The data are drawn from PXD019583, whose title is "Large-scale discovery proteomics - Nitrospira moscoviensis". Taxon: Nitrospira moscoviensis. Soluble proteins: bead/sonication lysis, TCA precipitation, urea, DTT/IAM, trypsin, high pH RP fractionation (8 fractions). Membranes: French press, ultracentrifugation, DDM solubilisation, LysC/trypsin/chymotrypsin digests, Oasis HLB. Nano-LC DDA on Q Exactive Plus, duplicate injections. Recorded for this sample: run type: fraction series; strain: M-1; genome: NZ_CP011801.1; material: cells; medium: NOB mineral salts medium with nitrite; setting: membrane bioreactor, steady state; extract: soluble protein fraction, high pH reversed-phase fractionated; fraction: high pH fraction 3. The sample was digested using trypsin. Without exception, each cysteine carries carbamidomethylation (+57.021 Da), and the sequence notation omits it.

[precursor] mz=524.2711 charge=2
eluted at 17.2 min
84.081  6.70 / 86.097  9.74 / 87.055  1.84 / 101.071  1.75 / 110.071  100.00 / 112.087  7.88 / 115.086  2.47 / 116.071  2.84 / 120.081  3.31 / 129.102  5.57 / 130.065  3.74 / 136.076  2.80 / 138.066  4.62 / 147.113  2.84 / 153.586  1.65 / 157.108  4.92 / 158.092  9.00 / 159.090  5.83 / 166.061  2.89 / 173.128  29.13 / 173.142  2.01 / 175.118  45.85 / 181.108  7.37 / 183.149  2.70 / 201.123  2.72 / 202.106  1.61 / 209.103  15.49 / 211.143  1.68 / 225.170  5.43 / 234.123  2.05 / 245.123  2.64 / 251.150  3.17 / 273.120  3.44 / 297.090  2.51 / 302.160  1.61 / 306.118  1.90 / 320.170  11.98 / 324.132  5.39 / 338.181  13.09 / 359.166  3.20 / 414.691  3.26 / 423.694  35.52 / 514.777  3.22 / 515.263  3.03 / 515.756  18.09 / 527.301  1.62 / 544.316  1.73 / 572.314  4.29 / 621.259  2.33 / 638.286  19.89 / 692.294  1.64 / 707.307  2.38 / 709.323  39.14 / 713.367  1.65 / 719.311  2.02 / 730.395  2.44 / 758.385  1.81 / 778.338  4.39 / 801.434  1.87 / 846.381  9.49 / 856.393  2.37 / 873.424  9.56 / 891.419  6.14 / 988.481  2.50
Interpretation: RLASGSWDR (0.90)
PTMs: none; Molecular formula: C44H70N16O14; Explained intensity: 27%; Bonds covered: 6 of 8; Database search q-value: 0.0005; Species: Nitrospira moscoviensis; Measured neutral mass: 1046.528 Da; Order taken from the database: S4-S6
Assigned peaks:
86.10 Imm-L/I
112.09 Imm-R-NH3
157.11 y1-H2O
158.09 y1-NH3
159.09 Imm-W
175.12 y1
273.12 y2-NH3
515.26 parent-H2O^2
515.76 parent-NH3^2
544.32 a6
572.31 b6
707.31 y6
730.40 a7
758.39 b7
778.34 y7
856.39 b8-NH3
873.42 b8
891.42 y8
Likely also present: SLHADFNSR (2+), giving b2 201.12, b3 338.18, y5 638.29, y6 709.32, y7 846.38